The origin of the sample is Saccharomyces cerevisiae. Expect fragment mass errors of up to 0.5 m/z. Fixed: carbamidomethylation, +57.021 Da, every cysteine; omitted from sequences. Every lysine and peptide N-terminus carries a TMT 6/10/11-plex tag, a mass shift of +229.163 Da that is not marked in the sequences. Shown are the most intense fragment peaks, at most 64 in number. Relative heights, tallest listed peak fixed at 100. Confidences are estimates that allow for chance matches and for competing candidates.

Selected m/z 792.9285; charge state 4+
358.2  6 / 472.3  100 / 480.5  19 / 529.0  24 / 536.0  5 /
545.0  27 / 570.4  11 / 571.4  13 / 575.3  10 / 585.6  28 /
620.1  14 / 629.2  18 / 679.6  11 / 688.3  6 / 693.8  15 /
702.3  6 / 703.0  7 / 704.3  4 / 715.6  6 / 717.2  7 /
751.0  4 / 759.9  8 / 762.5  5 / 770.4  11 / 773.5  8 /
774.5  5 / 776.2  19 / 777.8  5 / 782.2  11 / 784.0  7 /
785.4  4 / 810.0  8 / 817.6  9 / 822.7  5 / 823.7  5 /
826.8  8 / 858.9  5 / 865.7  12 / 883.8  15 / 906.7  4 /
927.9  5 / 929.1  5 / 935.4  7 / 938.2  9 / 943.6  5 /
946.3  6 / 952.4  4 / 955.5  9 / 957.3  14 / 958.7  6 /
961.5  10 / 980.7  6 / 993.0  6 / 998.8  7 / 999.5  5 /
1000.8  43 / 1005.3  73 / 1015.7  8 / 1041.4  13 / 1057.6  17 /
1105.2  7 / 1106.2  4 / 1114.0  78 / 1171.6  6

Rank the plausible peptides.
QKLDLISFFTCGPDEVREWTIR
Confidence: confident, 99%

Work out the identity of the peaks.
472.3 [b4++]; 1114.0 [y18++]; 1000.8 [y16++]; 585.6 [b6++]; 545.0 [y8++]; 529.0 [b5++]; 776.2 [b9++]; 480.5 [y7++]; 629.2 [b7++]; 883.8 [y14++]; 957.3 [y15++]; 1041.4 [b14++]; 865.7 [b18+++]; 679.6 [y11++]; 575.3 [y4]; 961.5 [b20+++]; 938.2 [y21+++]; 810.0 [y13++]; 826.8 [b10++]; 358.2 [b1]; 715.6 [b2]; 943.6 [b4]; 906.7 [b11++]; 704.3 [y5]

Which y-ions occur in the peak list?
y4, y5, y7, y8, y11, y13, y14, y15, y16, y18 and y21.

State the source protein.
Obg-like ATPase 1 (OLA1, P38219), residues 303 to 324.

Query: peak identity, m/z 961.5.
Peak at m/z 961.5, assigned b20+++: the first 20 residues (QKLDLISFFTCGPDEVREWT), charge 3+.

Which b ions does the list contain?
b1, b2, b4, b5, b6, b7, b9, b10, b11, b14, b18 and b20.